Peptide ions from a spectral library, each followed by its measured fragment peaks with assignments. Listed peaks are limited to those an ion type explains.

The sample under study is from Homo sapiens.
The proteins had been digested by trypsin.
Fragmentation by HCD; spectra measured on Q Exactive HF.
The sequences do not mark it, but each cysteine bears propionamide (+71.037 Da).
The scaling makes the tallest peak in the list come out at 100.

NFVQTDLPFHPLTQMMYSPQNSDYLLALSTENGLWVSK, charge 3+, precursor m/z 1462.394
333.22: 17 = y3
340.16: 14 = int PQN
361.19: 32 = b3
427.19: 11 = int SPQN
519.29: 39 = y4
542.22: 26 = int PQNSD
689.40: 20 = y6
800.39: 10 = b7-H2O
803.44: 23 = y7
932.48: 19 = y8
1033.53: 33 = y9
1118.08: 13 = y20²⁺
1118.57: 20 = y20²⁺ isotope
1120.56: 100 = y10
1199.59: 21 = b10
1233.65: 70 = y11
1287.66: 8 = y12-NH3
1304.69: 96 = y12
1409.71: 12 = b12
1417.77: 61 = y13
1530.86: 28 = y14
1638.83: 10 = b14
1693.92: 18 = y15
1769.88: 15 = b15
1808.96: 11 = y16
1895.99: 14 = y17
1900.93: 20 = b16
2010.02: 11 = y18
2064.00: 34 = b17
2123.02: 7 = a18
2133.01: 22 = b18-H2O
2134.00: 31 = b18-NH3
2151.03: 46 = b18
2235.16: 21 = y20
Match confidence: very high

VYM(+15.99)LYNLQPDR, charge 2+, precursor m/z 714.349
101.07: 28 = Q immonium
136.08: 100 = Y immonium
175.12: 71 = y1
235.14: 32 = a2
263.14: 19 = b2
387.20: 63 = y3
410.17: 28 = b3
424.19: 13 = int YM(+15.99)L
515.26: 23 = y4
682.36: 19 = p-CH4SO²⁺
742.38: 53 = y6
905.45: 71 = y7
1018.53: 65 = y8
1101.58: 29 = y9-CH4SO
1165.56: 16 = y9
Match confidence: high

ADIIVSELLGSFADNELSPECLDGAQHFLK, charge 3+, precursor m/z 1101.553
227.17: 5 = int II
300.16: 50 = b3
330.17: 7 = int SEL
385.25: 8 = a4
407.26: 6 = y3
413.24: 28 = b4
512.31: 13 = b5
544.33: 9 = y4
672.39: 7 = y5
710.37: 12 = b7-H2O
714.85: 14 = y12²⁺
728.38: 15 = b7
758.37: 7 = y13²⁺
800.44: 34 = y7
823.46: 7 = b8-H2O
841.47: 17 = b8
915.47: 18 = y8
954.57: 5 = b9
1028.56: 10 = y9
1146.53: 7 = y20²⁺
1166.54: 8 = y21-NH3²⁺
1175.06: 22 = y21²⁺
1202.60: 17 = y10
1288.14: 6 = y23²⁺
1331.65: 6 = y11
1387.67: 7 = y25-NH3²⁺
1396.18: 10 = y25²⁺
1410.70: 6 = y12-H2O
1411.67: 6 = y12-NH3
1428.70: 100 = y12
1445.70: 9 = y26²⁺
1497.73: 6 = y13-H2O
1515.73: 65 = y13
1628.82: 22 = y14
1757.87: 7 = y15
1871.92: 10 = y16
1986.93: 7 = y17
2057.97: 7 = y18
Match confidence: very high